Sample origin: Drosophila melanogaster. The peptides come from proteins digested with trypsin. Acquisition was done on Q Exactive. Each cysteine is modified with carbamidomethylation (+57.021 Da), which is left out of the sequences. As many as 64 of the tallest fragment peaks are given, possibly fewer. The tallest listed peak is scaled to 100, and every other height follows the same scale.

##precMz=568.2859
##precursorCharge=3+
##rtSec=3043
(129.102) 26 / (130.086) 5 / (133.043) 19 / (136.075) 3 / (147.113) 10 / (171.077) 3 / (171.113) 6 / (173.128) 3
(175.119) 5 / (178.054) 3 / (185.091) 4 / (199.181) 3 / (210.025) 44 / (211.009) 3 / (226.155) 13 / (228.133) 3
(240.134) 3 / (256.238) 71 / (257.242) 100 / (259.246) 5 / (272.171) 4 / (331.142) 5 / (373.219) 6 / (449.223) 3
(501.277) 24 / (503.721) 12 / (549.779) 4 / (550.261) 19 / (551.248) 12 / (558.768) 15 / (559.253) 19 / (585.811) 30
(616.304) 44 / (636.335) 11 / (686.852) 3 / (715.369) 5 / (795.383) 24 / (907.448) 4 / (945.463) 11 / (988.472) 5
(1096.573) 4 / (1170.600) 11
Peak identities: 133.04 [imm(C(cam))]; 171.11 [b2]; 175.12 [y1]; 331.14 [b3]; 373.22 [y3]; 501.28 [y5]; 585.81 [y11^2+]; 616.30 [y6]; 636.34 [y12^2+]; 686.85 [y13^2+]; 715.37 [y7]; 795.38 [y15^2+]; 945.46 [y9]; 988.47 [b9]; 1170.60 [y11]
Peptide call: LGCTTPKTEVN[Deamidated]GAPTR
Match probability: 0.99
PTMs: deamidation on N11 | Calculated monoisotopic mass: 1701.8356 Da | Precursor error: +0.2 ppm | Share of listed intensity explained: 34% | Cleavages seen: 11 of 15 | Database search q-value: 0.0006 | Precursor neutral mass: 1701.836 Da | Residues whose order the peaks leave open: P6-K7, T8-E9, G12-A13, P14-T15